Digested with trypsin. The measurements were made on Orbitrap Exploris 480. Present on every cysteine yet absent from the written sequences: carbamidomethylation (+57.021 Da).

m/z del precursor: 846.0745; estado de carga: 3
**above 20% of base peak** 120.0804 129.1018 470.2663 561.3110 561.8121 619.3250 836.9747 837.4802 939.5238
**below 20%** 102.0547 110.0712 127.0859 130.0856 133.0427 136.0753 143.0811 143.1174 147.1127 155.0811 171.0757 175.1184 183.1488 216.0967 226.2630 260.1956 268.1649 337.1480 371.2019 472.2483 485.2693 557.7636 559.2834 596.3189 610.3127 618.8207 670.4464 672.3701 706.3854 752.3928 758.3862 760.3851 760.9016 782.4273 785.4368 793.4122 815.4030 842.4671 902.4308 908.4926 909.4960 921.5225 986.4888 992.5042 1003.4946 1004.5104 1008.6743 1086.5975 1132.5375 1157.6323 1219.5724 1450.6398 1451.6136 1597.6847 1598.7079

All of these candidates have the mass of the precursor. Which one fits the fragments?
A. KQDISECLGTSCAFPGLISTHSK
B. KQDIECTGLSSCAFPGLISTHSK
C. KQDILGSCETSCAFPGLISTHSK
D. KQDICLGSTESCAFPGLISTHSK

Answer: D
Tally of matched b and y ions: 16 for A, 16 for B, 17 for C and 20 for D.

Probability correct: 99%
Peak identities: 102.05 = imm E, 110.07 = imm H, 120.08 = b2-H2O++, 129.10 = y1-H2O, 130.09 = y1-NH3, 133.04 = imm C(cam), 147.11 = y1, 268.16 = internal PGL, 371.20 = y3, 470.27 = y9++, 472.25 = y4, 485.27 = b4, 557.76 = b10-H2O++, 559.28 = y5, 672.37 = y6, 758.39 = b6, 785.44 = y7, 815.40 = b7, 842.47 = y8, 902.43 = b8, 921.52 = y9-H2O, 939.52 = y9, 1003.49 = b9, 1086.60 = y10, 1132.54 = b10, 1157.63 = y11, 1219.57 = b11, 1450.64 = b13, 1597.68 = b14